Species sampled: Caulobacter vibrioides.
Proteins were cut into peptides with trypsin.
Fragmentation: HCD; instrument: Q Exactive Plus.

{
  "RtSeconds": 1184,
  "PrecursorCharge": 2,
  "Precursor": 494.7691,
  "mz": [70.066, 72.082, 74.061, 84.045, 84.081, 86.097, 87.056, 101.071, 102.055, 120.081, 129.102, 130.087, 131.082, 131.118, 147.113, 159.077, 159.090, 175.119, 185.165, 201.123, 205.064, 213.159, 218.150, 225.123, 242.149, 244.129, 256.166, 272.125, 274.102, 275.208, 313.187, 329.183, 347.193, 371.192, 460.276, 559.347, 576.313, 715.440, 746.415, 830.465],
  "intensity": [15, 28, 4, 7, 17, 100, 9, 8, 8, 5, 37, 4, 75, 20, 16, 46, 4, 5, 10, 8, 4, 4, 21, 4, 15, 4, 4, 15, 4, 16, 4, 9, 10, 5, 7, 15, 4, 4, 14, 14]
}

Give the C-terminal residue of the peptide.
Lysine (K).

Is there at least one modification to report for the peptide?
The answer is no.

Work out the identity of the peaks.
* 147.11 = y1+ +K
* 218.15 = y2+ +A
* 347.19 = y3+ +E
* 460.28 = y4+ +I
* 559.35 = y5+ +V
* 715.44 = y7+ +GV
* 830.47 = y8+ +D
* 159.08 = b2+ +SA
* 274.10 = b3+ +D
* 129.10 = y1-H2O+
* 130.09 = y1-NH3+
* 201.12 = y2-NH3+
* 329.18 = y3-H2O+
* 131.08 = a2+
* 185.17 = internal VI-CO
* 213.16 = internal VI
* 256.17 = internal GVV
* 272.13 = internal DGV
* 371.19 = internal DGVV
* 72.08 = immonium V
* 84.05 = immonium E-H2O
* 84.08 = immonium K-NH3
* 86.10 = immonium L/I
* 102.06 = immonium E

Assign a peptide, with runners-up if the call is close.
* SADGVVIEAK, very strong, 99%

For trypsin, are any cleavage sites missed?
Missed cleavages: none.

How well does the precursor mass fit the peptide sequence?
m/z (calc) = 494.7691; error = 0.0 ppm.

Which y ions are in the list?
y1, y2, y3, y4, y5, y7 and y8.

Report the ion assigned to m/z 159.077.
The annotation at m/z 159.077 is b2+, which stands for the first 2 residues (SA), charge 1+.